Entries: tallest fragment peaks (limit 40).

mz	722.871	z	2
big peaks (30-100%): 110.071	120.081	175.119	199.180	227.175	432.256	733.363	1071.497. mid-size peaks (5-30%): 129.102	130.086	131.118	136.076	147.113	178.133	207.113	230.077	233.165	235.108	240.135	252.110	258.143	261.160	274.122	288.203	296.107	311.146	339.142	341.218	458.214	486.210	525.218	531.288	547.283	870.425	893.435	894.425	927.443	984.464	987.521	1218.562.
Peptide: LLFSGGHWDGSLR, 99%
Monoisotopic mass: 1443.7259 Da
Intensity explained: 82%
Source protein: Neurobeachin-like protein 2 (NBEAL2, Q6ZNJ1)
Species: Homo sapiens
Identified fragments: 175.119 y1, 288.203 y2, 432.256 y4, 547.283 y5, 733.363 y6, 870.425 y7, 927.443 y8, 984.464 y9, 1071.497 y10, 1218.562 y11, 227.175 b2, 199.180 a2, 207.113 int FS-CO, 233.165 int LF-CO, 235.108 int FS, 240.135 int GSL-H2O, 252.110 int GGH, 258.143 int GSL, 261.160 int LF, 339.142 int SGGH, 110.071 imm. H, 120.081 imm. F

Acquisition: Taxonomy: Homo sapiens. Conditions of this sample: clinical group: histologically normal; time: adult; material: platelets; extract: basic reversed-phase peptide fractionation; method: basic reversed-phase fractionation, LTQ Orbitrap Velos; fraction: 03. Proteins were cut into peptides with trypsin. For these spectra the fragmentation method was HCD.